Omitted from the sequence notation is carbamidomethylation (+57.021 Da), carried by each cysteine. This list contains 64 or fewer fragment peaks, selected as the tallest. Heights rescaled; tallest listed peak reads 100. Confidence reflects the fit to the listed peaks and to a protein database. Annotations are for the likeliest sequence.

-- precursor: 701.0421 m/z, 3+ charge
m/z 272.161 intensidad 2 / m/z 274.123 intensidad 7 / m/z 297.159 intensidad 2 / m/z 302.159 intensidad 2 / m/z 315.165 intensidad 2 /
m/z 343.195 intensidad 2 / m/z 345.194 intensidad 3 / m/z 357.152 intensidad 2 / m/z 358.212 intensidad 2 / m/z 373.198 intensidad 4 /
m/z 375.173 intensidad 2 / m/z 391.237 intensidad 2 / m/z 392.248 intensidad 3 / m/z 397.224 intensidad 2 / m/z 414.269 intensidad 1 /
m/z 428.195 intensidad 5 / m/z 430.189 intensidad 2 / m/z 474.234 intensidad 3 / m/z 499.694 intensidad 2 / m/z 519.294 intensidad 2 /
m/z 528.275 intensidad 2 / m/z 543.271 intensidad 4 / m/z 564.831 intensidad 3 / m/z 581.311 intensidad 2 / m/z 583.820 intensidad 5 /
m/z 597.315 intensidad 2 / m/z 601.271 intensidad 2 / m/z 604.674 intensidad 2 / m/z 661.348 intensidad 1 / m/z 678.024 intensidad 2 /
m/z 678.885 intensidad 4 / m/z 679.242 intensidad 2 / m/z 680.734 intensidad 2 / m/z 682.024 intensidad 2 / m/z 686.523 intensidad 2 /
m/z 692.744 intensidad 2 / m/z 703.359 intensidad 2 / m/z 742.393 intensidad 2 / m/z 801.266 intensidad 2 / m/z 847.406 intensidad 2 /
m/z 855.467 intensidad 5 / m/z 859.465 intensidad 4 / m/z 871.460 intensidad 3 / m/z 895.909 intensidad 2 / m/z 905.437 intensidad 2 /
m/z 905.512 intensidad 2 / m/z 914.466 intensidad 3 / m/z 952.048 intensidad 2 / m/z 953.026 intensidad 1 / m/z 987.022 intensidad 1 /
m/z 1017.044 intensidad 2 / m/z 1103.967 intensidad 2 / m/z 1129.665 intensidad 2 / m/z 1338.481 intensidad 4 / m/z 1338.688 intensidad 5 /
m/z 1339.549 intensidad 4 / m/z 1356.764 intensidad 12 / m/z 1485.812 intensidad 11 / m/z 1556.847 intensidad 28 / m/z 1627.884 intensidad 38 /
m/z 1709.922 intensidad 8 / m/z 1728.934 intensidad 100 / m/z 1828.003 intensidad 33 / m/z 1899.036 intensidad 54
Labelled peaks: 272.16 is int(AVT), 274.12 is b3, 302.16 is y5-NH3 2+, 343.20 is int(AVTA), 391.24 is y3, 474.23 is b5, 519.29 is y4, 564.83 is y10 2+, 661.35 is b13-H2O 2+, 678.89 is y12 2+, 859.47 is y8, 1356.76 is y12, 1485.81 is y13, 1556.85 is y14, 1627.88 is y15, 1728.93 is y16, 1828.00 is y17, 1899.04 is y18
Candidates, best first:
#1 AMAVTAAELDIRPAATQMLK	99%
Theoretical neutral mass: 2100.1071 Da
Error: -1.3 ppm
Matched intensity: 73%
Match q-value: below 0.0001
Organism: Caulobacter vibrioides
Order taken from the database: A1-M2, L9-D10, I11-R12, P13-T16, M18-K20

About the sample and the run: In terms of species, the sample is from Caulobacter vibrioides NA1000. Sample details: strain: NA1000; material: whole cells. Proteolysis was carried out with trypsin. Instrument used: timsTOF Pro.